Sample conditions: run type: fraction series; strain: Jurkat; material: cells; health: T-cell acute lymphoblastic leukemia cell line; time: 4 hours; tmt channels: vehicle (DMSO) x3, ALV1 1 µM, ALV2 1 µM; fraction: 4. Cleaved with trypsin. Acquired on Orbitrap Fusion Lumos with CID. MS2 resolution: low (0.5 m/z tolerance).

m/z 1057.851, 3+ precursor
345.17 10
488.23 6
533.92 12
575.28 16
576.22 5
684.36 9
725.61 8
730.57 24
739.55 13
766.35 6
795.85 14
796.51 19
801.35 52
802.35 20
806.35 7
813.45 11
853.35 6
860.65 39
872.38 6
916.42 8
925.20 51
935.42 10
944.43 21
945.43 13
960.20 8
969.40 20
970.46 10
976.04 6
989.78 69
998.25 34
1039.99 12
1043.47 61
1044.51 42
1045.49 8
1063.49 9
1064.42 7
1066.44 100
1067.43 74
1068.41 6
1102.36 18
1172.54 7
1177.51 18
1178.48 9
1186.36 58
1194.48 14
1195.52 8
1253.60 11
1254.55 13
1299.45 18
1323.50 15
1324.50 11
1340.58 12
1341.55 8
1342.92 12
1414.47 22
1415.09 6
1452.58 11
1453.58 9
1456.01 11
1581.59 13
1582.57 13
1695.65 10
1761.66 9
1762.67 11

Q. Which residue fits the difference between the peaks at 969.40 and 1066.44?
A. Gap 97.04: proline (P), residue mass 97.05.

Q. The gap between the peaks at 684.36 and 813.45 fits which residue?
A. Delta = 129.09; match: glutamate (E) (residue mass 129.04).

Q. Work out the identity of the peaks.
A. 345.17 [b1], 488.23 [y4], 533.92 [y10^2], 575.28 [y5], 576.22 [y5 M+1], 684.36 [b4], 739.55 [b11^2], 795.85 [b12^2], 801.35 [y7], 802.35 [y7 M+1], 813.45 [b5], 860.65 [b13^2], 872.38 [y8], 916.42 [y16^2 or a6], 925.20 [b14^2], 944.43 [b6], 945.43 [b6 M+1], 960.20 [y17^2], 969.40 [y9], 970.46 [y9 M+1], 989.78 [b15^2], 1043.47 [b7], 1044.51 [b7 M+1], 1066.44 [y10], 1067.43 [y10 M+1], 1102.36 [b17^2], 1186.36 [b19^2], 1194.48 [y11], 1195.52 [y11 M+1], 1253.60 [b9], 1299.45 [b21^2], 1323.50 [y12], 1324.50 [y12 M+1], 1340.58 [b10], 1341.55 [b10 M+1], 1342.92 [b22^2], 1414.47 [y25^2], 1452.58 [y13], 1453.58 [y13 M+1], 1456.01 [b24^2], 1581.59 [y14], 1582.57 [y14 M+1]

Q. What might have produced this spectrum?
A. {"[TMT6plex]-DPLEEMVPLSHLEEEQPPAPESPESR": 0.99}

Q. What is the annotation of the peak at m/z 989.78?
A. Peak at m/z 989.78, assigned b15^2: the first 15 residues (DPLEEMVPLSHLEEE), charge 2+.

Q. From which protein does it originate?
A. Microtubule-associated serine/threonine-protein kinase 3 (MAST3, O60307), residues 327 to 352.

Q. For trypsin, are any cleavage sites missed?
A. The peptide contains none.

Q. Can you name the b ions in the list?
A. b1, b4, b5, b6, b7, b9, b10, b11, b12, b13, b14, b15, b17, b19, b21, b22 and b24.